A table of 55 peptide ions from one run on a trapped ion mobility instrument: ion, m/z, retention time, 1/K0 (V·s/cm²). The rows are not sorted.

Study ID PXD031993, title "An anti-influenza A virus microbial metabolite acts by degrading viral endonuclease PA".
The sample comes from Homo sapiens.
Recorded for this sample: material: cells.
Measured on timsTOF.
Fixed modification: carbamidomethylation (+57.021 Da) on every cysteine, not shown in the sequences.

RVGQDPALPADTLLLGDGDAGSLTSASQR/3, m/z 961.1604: 62.4 min, 1/K0 1.042
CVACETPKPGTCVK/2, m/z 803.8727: 10.5 min, 1/K0 1.069
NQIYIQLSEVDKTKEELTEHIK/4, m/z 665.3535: 54.9 min, 1/K0 0.900
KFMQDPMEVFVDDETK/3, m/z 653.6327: 61.7 min, 1/K0 0.860
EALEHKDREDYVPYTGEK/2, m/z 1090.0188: 16.6 min, 1/K0 1.212
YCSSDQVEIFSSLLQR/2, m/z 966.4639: 75.7 min, 1/K0 1.164
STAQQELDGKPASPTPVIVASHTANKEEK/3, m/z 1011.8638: 23.7 min, 1/K0 1.225
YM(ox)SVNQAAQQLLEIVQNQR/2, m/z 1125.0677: 80.9 min, 1/K0 1.268
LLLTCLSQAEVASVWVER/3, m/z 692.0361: 81.5 min, 1/K0 1.002
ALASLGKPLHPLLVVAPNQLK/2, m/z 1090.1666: 57.3 min, 1/K0 1.326
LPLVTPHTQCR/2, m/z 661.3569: 22.8 min, 1/K0 0.963
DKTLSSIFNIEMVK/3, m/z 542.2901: 69.6 min, 1/K0 0.806
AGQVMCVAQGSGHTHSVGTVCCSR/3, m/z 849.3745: 16.2 min, 1/K0 1.044
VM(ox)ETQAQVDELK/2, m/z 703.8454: 19.5 min, 1/K0 1.007
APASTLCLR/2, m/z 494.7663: 23.9 min, 1/K0 0.841
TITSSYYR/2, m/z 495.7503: 16.8 min, 1/K0 0.837
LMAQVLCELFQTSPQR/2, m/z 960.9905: 82.1 min, 1/K0 1.162
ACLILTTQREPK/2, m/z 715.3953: 24.8 min, 1/K0 1.050
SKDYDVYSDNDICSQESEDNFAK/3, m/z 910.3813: 34.2 min, 1/K0 0.985
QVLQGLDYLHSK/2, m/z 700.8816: 40.5 min, 1/K0 1.034
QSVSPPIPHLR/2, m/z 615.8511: 34.2 min, 1/K0 0.937
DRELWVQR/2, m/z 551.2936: 23.7 min, 1/K0 0.879
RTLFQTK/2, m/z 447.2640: 12.7 min, 1/K0 0.818
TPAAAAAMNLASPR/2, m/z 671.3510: 35.9 min, 1/K0 0.997
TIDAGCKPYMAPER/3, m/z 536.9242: 19.7 min, 1/K0 0.820
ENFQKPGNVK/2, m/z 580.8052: 8.2 min, 1/K0 0.901
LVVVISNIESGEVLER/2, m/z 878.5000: 66.3 min, 1/K0 1.109
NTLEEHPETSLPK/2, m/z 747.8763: 19.9 min, 1/K0 1.037
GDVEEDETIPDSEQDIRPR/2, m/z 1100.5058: 29.9 min, 1/K0 1.207
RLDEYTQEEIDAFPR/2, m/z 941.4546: 45.6 min, 1/K0 1.138
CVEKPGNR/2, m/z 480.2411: 6.0 min, 1/K0 0.820
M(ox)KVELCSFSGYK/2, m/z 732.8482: 30.9 min, 1/K0 1.009
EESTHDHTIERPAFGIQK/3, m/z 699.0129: 19.8 min, 1/K0 0.940
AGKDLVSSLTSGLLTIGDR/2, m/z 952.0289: 79.1 min, 1/K0 1.160
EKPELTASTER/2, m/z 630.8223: 8.9 min, 1/K0 0.938
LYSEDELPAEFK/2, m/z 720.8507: 47.7 min, 1/K0 0.999
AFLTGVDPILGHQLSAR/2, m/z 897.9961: 61.8 min, 1/K0 1.172
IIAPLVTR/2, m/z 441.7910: 38.5 min, 1/K0 0.825
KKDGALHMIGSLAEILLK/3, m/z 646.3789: 76.0 min, 1/K0 0.882
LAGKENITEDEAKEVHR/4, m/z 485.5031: 10.9 min, 1/K0 0.795
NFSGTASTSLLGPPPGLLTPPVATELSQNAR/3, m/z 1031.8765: 82.0 min, 1/K0 1.052
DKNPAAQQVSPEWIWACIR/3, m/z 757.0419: 73.3 min, 1/K0 0.920
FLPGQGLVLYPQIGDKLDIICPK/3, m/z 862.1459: 80.6 min, 1/K0 1.018
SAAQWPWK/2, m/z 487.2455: 42.0 min, 1/K0 0.800
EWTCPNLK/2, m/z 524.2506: 28.6 min, 1/K0 0.858
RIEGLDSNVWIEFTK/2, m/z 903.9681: 66.1 min, 1/K0 1.122
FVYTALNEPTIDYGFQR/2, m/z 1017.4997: 65.9 min, 1/K0 1.171
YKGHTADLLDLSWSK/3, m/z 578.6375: 47.8 min, 1/K0 0.833
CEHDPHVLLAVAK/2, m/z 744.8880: 26.6 min, 1/K0 1.064
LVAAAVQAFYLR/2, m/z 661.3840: 63.8 min, 1/K0 0.958
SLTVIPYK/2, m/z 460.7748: 39.0 min, 1/K0 0.804
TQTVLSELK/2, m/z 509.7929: 34.3 min, 1/K0 0.864
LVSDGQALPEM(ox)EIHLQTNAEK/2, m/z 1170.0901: 40.5 min, 1/K0 1.301
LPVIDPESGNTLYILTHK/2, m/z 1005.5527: 68.5 min, 1/K0 1.206
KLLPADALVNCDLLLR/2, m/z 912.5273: 68.9 min, 1/K0 1.174